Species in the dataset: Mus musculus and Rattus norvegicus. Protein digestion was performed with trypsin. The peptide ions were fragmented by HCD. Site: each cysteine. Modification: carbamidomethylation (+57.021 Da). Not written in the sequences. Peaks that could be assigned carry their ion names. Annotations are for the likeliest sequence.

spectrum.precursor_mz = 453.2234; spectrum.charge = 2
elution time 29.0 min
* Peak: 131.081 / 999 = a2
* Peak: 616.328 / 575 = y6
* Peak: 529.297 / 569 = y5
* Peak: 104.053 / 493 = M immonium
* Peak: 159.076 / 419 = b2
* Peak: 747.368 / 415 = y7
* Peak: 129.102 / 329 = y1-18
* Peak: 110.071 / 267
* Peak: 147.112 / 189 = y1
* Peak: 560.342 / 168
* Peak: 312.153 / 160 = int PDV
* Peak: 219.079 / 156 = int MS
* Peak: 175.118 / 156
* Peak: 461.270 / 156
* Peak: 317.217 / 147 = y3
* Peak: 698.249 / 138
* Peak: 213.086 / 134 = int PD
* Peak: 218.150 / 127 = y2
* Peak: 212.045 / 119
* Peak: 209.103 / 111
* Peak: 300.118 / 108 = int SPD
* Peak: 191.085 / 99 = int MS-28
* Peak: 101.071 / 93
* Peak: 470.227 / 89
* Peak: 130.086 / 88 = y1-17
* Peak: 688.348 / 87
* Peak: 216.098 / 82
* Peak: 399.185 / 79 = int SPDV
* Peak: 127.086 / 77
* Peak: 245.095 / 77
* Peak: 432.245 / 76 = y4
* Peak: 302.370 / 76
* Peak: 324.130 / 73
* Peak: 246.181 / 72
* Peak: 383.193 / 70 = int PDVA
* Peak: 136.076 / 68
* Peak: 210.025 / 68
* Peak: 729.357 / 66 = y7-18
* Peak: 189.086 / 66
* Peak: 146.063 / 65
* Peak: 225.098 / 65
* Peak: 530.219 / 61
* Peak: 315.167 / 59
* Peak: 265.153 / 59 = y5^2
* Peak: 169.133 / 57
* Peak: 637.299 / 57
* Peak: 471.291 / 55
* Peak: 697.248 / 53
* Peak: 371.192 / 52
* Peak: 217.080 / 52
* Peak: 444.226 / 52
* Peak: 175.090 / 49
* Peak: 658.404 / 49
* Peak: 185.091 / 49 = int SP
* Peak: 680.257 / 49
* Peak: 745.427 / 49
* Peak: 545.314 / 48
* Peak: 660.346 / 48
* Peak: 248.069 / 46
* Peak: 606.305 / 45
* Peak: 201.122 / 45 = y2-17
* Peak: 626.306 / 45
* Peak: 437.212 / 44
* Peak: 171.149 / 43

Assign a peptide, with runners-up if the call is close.
SAMSPDVAK, almost certain, 99%